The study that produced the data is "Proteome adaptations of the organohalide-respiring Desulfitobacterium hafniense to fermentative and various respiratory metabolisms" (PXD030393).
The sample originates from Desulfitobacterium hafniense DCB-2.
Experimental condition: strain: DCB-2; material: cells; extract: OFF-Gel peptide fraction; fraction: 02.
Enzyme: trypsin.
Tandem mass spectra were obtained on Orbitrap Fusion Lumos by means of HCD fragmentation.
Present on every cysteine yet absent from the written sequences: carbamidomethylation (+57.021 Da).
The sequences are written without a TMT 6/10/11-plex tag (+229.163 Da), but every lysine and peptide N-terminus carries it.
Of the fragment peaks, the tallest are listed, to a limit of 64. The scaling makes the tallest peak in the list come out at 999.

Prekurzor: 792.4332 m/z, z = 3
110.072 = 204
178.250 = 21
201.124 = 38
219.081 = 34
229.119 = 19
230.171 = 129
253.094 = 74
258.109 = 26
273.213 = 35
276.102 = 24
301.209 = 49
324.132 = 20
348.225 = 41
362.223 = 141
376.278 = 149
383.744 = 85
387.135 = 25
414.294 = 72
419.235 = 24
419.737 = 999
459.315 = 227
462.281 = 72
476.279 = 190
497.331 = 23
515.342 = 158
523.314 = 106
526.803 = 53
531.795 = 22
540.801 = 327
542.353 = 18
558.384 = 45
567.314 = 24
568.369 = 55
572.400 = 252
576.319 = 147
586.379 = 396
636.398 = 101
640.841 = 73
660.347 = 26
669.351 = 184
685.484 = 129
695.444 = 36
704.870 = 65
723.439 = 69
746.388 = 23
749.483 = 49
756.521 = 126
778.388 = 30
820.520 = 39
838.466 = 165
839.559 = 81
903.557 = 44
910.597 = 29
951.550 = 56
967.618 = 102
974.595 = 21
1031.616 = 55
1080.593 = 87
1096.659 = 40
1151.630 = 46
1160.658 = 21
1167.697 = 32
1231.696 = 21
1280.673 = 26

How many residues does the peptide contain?
It contains 18 residues.

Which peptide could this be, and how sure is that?
AITAHDLEAEGAM(+15.99)ALLM(+15.99)K
Certainty: confident, 99%

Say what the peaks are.
376.28 is y1 +K | 523.31 is y2 +M(+15.99) | 636.40 is y3 +L | 749.48 is y4 +L | 820.52 is y5 +A | 301.21 is b1 +A | 414.29 is b2 +I | 515.34 is b3 +T | 586.38 is b4 +A | 723.44 is b5 +H | 362.22 is b5++ | 838.47 is b6 +D | 419.74 is b6++ | 951.55 is b7 +L | 476.28 is b7++ | 1080.59 is b8 +E | 540.80 is b8++ | 1151.63 is b9 +A | 576.32 is b9++ | 1280.67 is b10 +E | 640.84 is b10++ | 669.35 is b11++ +G | 704.87 is b12++ +A | 778.39 is b13++ +M(+15.99) | 459.32 is y2-CH4SO | 572.40 is y3-CH4SO | 685.48 is y4-CH4SO | 756.52 is y5-CH4SO | 903.56 is y6-CH4SO | 974.60 is y7-CH4SO | 1031.62 is y8-CH4SO | 1160.66 is y9-CH4SO | 1231.70 is y10-CH4SO | 497.33 is b3-H2O | 568.37 is b4-H2O | 531.80 is b8-H2O++ | 567.31 is b9-H2O++ | 660.35 is b11-H2O++ | 273.21 is a1 | 558.38 is a4 | 695.44 is a5 | 201.12 is internal DL-CO | 219.08 is internal AM(+15.99) | 229.12 is internal DL | 253.09 is internal HD | 258.11 is internal AEG | 276.10 is internal GAM(+15.99) | 324.13 is internal AHD | 110.07 is imm(H) | 230.17 is whole tag

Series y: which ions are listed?
y1, y2, y3, y4 and y5.